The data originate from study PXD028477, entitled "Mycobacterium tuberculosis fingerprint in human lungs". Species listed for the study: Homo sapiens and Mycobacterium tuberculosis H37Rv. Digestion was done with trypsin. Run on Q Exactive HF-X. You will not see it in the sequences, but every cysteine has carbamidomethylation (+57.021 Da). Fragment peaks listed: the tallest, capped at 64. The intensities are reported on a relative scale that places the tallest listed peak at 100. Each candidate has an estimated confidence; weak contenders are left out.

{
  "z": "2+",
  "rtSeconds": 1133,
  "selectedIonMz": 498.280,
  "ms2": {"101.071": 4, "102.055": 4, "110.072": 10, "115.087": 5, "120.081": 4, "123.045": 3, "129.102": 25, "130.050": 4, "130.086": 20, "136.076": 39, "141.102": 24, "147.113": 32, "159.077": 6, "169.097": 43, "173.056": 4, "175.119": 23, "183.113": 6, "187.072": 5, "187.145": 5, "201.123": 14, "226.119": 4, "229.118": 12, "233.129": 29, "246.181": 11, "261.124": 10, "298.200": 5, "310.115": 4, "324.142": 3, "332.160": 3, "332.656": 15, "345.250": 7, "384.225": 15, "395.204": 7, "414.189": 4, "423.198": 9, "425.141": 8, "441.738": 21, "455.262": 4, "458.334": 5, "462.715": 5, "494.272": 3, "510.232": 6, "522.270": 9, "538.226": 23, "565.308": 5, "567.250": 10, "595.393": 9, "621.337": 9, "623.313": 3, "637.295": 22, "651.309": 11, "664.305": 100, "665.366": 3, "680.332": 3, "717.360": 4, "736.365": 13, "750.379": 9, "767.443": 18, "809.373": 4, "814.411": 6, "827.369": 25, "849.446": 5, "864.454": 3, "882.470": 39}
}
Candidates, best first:
- IDGDHIVVK [confident]
Modifications: none | Share of listed intensity explained: 40% | Cleavages seen: 7 of 8 | Protein: Mce-family protein Mce1C (mce1C, O07415) | Organism: Mycobacterium tuberculosis | Stretches of unproven order: G3-D4
Explained peaks: 110.072 Imm-H | 129.102 y1-H2O | 130.086 y1-NH3 | 147.113 y1 | 201.123 a2 | 229.118 b2 | 246.181 y2 | 298.200 y5++ | 310.115 internal GDH | 345.250 y3 | 384.225 y7++ | 423.198 internal GDHI | 425.141 internal DGDH | 441.738 y8++ | 458.334 y4 | 510.232 a5 | 538.226 b5 | 595.393 y5 | 623.313 a6 | 651.309 b6 | 750.379 b7 | 767.443 y7 | 849.446 b8 | 864.454 y8-H2O | 882.470 y8